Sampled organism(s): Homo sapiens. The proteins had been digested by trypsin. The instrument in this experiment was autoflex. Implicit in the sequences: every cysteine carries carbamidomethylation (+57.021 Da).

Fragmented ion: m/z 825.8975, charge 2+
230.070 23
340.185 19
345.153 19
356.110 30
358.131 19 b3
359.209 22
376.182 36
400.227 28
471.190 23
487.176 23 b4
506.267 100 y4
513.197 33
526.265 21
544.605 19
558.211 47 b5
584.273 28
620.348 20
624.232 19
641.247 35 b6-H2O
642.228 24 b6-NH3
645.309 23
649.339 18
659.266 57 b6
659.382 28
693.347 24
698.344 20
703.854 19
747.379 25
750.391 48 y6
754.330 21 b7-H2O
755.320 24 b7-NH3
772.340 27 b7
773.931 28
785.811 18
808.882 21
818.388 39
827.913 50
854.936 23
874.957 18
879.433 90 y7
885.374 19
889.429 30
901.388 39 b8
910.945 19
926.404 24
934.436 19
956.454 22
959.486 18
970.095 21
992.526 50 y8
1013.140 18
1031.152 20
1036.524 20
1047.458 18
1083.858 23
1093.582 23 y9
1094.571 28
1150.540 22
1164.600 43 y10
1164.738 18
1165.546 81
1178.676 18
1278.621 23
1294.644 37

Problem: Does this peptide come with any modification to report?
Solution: None.

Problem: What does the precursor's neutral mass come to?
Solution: 1649.780 Da. Working: subtract the proton mass 1.00728 from the m/z, then multiply by 2.

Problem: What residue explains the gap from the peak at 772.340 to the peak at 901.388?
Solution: Observed difference: 129.048. Matching residue: glutamate (E). Residue mass: 129.043.

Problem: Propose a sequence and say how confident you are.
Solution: NDQEATLEMLFPSR [0.99]

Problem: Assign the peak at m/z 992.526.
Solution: m/z 992.526 represents y8, namely the last 8 residues (LEMLFPSR), charge 1+.

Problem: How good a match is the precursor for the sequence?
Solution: Calculated m/z: 825.8932; error: +5.2 ppm.

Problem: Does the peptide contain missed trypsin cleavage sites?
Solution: Zero missed sites.

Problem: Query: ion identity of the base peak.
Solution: m/z 506.267 is identified as y4, representing the last 4 residues (FPSR), charge 1+.